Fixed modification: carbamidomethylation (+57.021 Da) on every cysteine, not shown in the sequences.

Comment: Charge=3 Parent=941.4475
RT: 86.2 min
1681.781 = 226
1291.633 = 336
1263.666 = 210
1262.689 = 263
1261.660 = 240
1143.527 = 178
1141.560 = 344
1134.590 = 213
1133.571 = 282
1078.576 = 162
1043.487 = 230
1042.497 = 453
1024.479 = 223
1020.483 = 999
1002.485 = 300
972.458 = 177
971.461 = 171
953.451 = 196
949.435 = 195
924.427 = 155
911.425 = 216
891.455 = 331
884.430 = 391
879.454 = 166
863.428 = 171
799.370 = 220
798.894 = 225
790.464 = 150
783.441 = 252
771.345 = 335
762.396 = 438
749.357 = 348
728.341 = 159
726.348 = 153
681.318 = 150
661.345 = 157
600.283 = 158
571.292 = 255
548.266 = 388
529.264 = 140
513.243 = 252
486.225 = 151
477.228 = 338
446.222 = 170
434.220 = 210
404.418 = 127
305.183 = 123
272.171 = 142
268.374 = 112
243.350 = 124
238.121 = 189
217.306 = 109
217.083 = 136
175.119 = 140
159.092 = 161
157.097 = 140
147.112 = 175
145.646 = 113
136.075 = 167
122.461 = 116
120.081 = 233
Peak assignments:
ion	m/z
y1 +K	147.112
y3 +AS	305.183
y4 +E	434.220
y5 +N	548.266
y6 +L	661.345
y7 +T	762.396
y8 +E	891.455
y8++	446.222
y9 +E	1020.483
y10 +I	1133.571
y12 +GT	1291.633
y16	1681.781
b5	600.283
b7 +GN	771.345
b8 +L	884.430
b9 +S	971.461
b9++	486.225
b10 +A	1042.497
b11 +V	1141.560
b11++	571.292
y9-H2O	1002.485
b9-H2O	953.451
b9-H2O++	477.228
b10-H2O	1024.479
b10-NH3++	513.243
int SE	217.083
immonium Y	136.075
b9 isotope	972.458
Peptide matches:
- EHGYLGNLSAVSSSEGTIEETLNEASK	99%
Mods: none | Molecular formula: C118H188N32O48 | Monoisotopic mass: 2821.3254 Da | Intensity explained: 57% | Backbone bonds with an ion: 16 of 26 | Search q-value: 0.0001 | Protein: Reticulon-4 (Rtn4, Q9JK11) | Protein's organism: Rattus norvegicus | Observed mass: 2821.321 Da

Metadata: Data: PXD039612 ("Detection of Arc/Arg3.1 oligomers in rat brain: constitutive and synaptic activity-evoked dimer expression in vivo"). The sample originates from Rattus norvegicus. The protease here was trypsin. Acquired on Orbitrap Exploris 480 with HCD.